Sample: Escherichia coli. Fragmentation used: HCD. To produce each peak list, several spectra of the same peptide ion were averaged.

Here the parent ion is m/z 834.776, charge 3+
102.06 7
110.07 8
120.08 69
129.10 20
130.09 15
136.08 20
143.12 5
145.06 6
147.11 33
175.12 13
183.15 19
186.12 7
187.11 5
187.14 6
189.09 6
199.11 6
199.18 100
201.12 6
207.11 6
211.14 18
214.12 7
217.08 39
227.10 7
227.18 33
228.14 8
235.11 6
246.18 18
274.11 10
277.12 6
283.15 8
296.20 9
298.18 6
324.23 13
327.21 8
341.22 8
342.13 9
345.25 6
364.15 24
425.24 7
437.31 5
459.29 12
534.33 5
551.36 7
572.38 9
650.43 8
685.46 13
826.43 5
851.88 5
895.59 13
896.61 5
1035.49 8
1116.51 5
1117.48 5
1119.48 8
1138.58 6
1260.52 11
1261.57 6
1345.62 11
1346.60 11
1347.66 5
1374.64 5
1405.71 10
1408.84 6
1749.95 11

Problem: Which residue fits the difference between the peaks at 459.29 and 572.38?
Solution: Delta = 113.09; match: leucine or isoleucine (L/I) (residue mass 113.08).

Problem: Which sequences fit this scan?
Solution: LISEFYPEDSGLFSPLLLNVVK with a sodium ion in place of a proton (+21.982 Da) (unlocalised) (firm, 99%)

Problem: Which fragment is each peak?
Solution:
mz,ion
147.11,y1
246.18,y2
345.25,y3
459.29,y4
572.38,y5
685.46,y6
895.59,y8
1749.95,y16
1138.58,y20^2
227.18,b2
129.10,y1-H2O
130.09,y1-NH3
296.20,b3-H2O
425.24,b4-H2O
199.18,a2
145.06,internal SG
183.15,internal PL-CO
186.12,internal NV-CO
189.09,internal SE-CO
201.12,internal IS
207.11,internal FS-CO
211.14,internal PL
214.12,internal NV
217.08,internal SE
228.14,internal LN
235.11,internal FS
277.12,internal EF
298.18,internal SPL
324.23,internal PLL
327.21,internal LNV
341.22,internal LLN
364.15,internal SEF
437.31,internal PLLL
551.36,internal PLLLN
650.43,internal PLLLNV
102.06,E immonium
120.08,F immonium
136.08,Y immonium
896.61,y8 M+1

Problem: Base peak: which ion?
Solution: The peak at m/z 199.18 is the ion a2, which here means the first 2 residues (LI), charge 1+, minus CO.

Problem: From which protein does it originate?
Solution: Mannose-6-phosphate isomerase (manA, P00946), residues 219 to 240.